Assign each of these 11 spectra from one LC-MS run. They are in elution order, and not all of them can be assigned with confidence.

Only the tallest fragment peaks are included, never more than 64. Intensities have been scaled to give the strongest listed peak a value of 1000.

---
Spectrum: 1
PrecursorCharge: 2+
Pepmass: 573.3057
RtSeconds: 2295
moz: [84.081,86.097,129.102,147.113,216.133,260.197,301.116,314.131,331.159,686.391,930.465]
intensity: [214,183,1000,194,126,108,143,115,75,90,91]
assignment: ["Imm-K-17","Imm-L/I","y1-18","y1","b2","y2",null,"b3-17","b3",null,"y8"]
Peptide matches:
1. SKDELPSEIK (prob. 0.90)
Elemental formula: C49H84N12O19
Error: -0.6 ppm
Bonds covered: 4 of 9
Measured neutral mass: 1144.597 Da

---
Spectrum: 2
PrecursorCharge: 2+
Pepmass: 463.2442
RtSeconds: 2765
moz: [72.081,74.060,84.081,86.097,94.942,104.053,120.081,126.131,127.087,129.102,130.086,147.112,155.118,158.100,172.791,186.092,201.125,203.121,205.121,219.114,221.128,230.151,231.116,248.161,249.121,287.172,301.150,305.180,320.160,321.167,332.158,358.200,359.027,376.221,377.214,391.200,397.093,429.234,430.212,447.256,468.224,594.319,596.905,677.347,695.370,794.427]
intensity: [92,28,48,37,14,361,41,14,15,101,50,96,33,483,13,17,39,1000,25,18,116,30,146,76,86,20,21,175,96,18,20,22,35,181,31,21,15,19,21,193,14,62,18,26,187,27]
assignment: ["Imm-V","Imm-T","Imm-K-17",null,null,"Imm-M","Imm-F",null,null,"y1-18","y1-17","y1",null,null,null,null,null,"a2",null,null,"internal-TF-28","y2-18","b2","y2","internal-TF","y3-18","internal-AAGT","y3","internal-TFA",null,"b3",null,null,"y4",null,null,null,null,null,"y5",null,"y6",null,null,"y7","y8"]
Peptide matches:
1. MVTFAAGTK (prob. 0.99)
Elemental formula: C41H68N10O12S
Error: -0.0 ppm
Bonds covered: 8 of 8
Measured neutral mass: 924.474 Da

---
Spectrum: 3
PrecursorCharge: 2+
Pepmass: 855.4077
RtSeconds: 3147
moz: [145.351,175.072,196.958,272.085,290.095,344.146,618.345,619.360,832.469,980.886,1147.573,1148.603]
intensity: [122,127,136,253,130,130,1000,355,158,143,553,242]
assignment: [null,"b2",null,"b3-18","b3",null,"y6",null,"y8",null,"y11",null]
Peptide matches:
1. SSDSSVGEETLPSSSLK (prob. 0.70)
2. SSDSSVGEETLSSPSLK (prob. 0.20)
Measured neutral mass: 1708.801 Da

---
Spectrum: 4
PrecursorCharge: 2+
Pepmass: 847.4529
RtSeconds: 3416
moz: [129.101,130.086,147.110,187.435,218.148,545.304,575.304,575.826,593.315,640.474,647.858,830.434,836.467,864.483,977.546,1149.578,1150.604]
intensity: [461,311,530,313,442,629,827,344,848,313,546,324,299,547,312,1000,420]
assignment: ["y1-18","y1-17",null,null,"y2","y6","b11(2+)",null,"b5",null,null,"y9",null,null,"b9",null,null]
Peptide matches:
1. RHALDASILGDAGQAAK (prob. 0.90)
Elemental formula: C71H120N24O24
Error: +0.3 ppm
Bonds covered: 5 of 16
Measured neutral mass: 1692.891 Da

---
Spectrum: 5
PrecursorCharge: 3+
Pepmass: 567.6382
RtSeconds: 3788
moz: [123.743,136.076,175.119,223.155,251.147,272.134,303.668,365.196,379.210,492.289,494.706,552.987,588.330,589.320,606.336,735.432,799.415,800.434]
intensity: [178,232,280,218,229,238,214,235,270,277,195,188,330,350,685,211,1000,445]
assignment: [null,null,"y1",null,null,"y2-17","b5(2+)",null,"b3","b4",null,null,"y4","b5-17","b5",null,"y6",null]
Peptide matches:
1. QLHINPAQPNWINR (prob. 0.90)
Elemental formula: C76H117N25O20
Error: +1.2 ppm
Bonds covered: 6 of 13
Measured neutral mass: 1699.893 Da

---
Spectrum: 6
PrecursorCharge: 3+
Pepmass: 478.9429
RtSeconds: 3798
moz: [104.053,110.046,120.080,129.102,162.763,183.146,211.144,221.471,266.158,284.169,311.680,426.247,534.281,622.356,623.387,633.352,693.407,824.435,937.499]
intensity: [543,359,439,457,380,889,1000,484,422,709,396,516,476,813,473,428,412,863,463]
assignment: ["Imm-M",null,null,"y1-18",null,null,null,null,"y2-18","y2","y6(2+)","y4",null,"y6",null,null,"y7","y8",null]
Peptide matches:
1. LSSPIIMAPVAAHK (prob. 0.90)
Elemental formula: C65H111N17O17S
Error: +0.3 ppm
Bonds covered: 5 of 13
Measured neutral mass: 1433.807 Da

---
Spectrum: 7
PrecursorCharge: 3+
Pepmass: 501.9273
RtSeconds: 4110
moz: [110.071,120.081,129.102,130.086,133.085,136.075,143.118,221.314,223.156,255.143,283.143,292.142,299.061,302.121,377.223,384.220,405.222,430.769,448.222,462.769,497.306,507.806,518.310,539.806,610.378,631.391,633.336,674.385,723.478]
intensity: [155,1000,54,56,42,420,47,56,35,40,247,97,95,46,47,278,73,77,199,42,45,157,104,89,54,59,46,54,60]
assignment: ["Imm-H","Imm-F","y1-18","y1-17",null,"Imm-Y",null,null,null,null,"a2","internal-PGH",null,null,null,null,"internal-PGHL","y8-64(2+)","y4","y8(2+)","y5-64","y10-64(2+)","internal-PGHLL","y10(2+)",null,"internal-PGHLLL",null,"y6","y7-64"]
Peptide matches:
1. FYDPGHLLLPGM(ox)K (prob. 0.90)
Elemental formula: C71H106N16O18S
Error: +0.6 ppm
Bonds covered: 4 of 12
Measured neutral mass: 1502.760 Da

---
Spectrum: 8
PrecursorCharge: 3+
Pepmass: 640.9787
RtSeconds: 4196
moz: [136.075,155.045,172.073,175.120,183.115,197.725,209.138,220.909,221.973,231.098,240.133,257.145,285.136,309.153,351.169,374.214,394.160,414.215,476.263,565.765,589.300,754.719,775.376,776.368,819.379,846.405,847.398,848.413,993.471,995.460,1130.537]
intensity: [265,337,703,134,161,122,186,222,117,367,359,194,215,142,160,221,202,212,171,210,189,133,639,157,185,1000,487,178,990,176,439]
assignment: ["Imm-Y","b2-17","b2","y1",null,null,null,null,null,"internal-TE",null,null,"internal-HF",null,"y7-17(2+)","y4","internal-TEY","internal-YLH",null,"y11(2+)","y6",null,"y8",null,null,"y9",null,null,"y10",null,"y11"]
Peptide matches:
1. GNITEYLHFAGENTGAAR (prob. 0.90)
Elemental formula: C83H125N25O28
Error: +0.9 ppm
Bonds covered: 8 of 17
Measured neutral mass: 1919.914 Da

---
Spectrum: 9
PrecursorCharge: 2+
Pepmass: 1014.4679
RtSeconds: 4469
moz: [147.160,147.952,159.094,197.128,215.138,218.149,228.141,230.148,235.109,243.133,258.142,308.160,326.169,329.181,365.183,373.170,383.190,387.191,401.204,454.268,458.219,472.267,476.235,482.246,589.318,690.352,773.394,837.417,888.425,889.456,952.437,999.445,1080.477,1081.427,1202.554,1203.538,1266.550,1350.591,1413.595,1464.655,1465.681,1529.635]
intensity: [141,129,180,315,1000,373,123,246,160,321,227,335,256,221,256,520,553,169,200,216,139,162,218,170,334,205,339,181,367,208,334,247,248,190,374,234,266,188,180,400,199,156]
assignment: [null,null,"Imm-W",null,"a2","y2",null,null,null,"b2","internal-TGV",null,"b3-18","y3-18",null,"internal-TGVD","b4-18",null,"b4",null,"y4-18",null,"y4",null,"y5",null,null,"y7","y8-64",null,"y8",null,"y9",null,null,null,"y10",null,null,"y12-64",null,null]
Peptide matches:
1. EITGVDFWQDM(ox)TLEEAK (prob. 0.99)
Elemental formula: C89H134N20O32S
Error: +0.9 ppm
Bonds covered: 9 of 16
Measured neutral mass: 2026.921 Da

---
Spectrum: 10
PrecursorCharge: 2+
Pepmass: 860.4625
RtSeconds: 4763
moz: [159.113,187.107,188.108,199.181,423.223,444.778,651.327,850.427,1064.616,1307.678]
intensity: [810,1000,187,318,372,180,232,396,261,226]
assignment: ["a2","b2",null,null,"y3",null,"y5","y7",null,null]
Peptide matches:
1. SVLIENTLAQEVFEK (prob. 0.90)
Elemental formula: C77H126N18O26
Error: +0.8 ppm
Bonds covered: 4 of 14
Measured neutral mass: 1718.910 Da

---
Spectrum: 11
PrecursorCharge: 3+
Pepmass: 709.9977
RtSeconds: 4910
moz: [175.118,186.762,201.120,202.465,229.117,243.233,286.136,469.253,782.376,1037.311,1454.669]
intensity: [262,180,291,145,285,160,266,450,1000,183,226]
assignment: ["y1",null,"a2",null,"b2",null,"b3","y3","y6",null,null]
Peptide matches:
1. LDGIEFHGFQSDPTDFFR (prob. 0.90)
Elemental formula: C98H134N24O30
Error: +0.7 ppm
Bonds covered: 5 of 17
Measured neutral mass: 2126.971 Da

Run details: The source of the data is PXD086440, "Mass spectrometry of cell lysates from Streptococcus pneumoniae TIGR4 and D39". Organisms in this study: Streptococcus pneumoniae TIGR4 and Streptococcus pneumoniae D39. Cell lysates of Streptococcus pneumoniae strains TIGR4, a TIGR4 prp deletion mutant and D39 were fractionated by size-exclusion chromatography to identify an unknown protease. Protein bands from SDS-PAGE of the collected fractions were excised and identified by LC-MS/MS. Experimental condition: strain: D39; genotype: wild type; material: cell lysate; extract: size-exclusion fractions 4-5, >10 kDa, SDS-PAGE band. enzyme=trypsin. The peptides were measured on Q Exactive HF.